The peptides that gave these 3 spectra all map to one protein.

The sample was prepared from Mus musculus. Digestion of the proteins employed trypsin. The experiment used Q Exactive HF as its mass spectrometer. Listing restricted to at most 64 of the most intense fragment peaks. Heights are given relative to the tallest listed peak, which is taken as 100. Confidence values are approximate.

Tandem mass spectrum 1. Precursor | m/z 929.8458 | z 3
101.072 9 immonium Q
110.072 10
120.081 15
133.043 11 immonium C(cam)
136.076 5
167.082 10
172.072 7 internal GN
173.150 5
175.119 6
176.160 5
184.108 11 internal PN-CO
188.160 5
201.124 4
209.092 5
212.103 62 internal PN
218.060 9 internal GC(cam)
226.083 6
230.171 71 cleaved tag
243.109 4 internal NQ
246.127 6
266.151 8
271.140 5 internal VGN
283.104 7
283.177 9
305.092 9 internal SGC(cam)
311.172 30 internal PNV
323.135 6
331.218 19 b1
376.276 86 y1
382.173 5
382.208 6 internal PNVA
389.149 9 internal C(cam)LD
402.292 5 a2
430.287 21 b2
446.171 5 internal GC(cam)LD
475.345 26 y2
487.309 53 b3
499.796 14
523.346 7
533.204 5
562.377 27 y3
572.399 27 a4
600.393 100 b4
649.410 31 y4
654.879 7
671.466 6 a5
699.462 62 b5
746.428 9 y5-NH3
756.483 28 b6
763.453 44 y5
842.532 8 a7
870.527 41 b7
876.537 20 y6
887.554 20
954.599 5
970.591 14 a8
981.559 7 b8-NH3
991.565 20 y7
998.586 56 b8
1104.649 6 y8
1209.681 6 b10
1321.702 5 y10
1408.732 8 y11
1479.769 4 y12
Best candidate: (tmt)-TVGIVGNQPNVASGC(cam)LDINSSVK(tmt) (0.99)

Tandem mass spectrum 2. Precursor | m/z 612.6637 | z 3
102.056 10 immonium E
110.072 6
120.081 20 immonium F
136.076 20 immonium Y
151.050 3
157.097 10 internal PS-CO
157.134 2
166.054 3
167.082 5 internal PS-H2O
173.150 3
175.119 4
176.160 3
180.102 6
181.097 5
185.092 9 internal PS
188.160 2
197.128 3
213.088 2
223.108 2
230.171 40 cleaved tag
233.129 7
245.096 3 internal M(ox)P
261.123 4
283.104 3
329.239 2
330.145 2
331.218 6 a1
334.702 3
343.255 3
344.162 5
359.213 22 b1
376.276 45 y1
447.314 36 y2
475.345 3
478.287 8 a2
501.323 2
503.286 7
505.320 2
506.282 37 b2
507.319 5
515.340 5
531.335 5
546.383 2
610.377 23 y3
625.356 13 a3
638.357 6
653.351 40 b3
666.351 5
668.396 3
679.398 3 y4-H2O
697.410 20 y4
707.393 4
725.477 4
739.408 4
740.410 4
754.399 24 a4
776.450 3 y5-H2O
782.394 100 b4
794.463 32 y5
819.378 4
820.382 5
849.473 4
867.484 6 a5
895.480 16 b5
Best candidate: (tmt)-EFFEIM(ox)PSYAK(tmt) (0.99)

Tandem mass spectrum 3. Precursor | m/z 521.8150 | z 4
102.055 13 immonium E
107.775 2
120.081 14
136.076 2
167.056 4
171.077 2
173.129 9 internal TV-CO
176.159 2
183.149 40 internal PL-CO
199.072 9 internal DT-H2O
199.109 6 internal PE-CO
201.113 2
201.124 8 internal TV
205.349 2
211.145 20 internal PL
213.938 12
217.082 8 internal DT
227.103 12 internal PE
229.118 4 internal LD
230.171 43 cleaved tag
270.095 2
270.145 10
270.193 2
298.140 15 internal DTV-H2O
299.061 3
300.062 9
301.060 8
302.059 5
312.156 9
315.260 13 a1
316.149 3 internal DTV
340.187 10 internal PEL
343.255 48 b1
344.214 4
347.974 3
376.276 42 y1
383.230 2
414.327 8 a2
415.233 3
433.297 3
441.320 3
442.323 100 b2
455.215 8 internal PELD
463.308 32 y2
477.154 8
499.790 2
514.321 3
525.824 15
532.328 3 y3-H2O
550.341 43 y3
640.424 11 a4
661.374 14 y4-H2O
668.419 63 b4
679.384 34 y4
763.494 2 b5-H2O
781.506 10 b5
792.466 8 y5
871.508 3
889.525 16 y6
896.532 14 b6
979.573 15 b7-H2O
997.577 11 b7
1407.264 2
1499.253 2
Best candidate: (tmt)-LVPELDTVVPLESSK(tmt) (0.99)

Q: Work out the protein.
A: Propionyl-CoA carboxylase beta chain, mitochondrial (Pccb, Q99MN9).

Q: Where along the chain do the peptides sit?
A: LVPELDTVVPLESSK (300-314), EFFEIMPSYAK (330-340), TVGIVGNQPNVASGCLDINSSVK (353-375).

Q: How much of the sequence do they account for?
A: The sequence coverage is 49 of 541 residues, equal to 9%.